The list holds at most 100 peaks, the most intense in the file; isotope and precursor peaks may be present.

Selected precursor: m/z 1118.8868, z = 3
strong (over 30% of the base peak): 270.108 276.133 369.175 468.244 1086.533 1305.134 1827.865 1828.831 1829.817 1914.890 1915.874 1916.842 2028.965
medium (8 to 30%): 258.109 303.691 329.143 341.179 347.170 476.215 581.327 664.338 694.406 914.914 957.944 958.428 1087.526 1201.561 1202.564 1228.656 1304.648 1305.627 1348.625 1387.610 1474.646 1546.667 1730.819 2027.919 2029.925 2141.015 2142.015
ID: IAFQEASPGDVVLLSPANASWDMYKNFEVR
Estimated probability: 90%
Modifications: none
Molecular formula: C152H228N38O46S
Theoretical neutral mass: 3353.6391 Da
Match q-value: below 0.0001
Protein match: UDP-N-acetylmuramoylalanine--D-glutamate ligase (murD, Q8DVE3)
Protein positions: 408-437
Taxon: Streptococcus mutans
Measured neutral mass: 3353.639 Da
Annotated peaks:
m/z 1827.865: y15
m/z 1914.890: y16
m/z 270.108: internal PGD
m/z 369.175: internal PGDV
m/z 1086.533: y8
m/z 468.244: internal PGDVV
m/z 2141.015: y18
m/z 329.143: internal QEA
m/z 957.944: y16^2
m/z 476.215: internal AFQE
m/z 1201.561: y9
m/z 2142.015: y18 isotope
m/z 581.327: internal PGDVVL
m/z 664.338: y5
m/z 1202.564: y9 isotope
m/z 1730.819: y14
m/z 1304.648: y23^2
m/z 347.170: internal AFQ

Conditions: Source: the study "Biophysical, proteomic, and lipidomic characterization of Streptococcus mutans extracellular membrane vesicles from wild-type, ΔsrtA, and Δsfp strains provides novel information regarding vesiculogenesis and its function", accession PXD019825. The analysed material came from Streptococcus mutans serotype C. Sample details: material: cytoplasmic membrane; medium: Terleckyj defined medium; genotype: srtA deletion. The protein sample was treated with trypsin for digestion. Spectra from Q Exactive HF.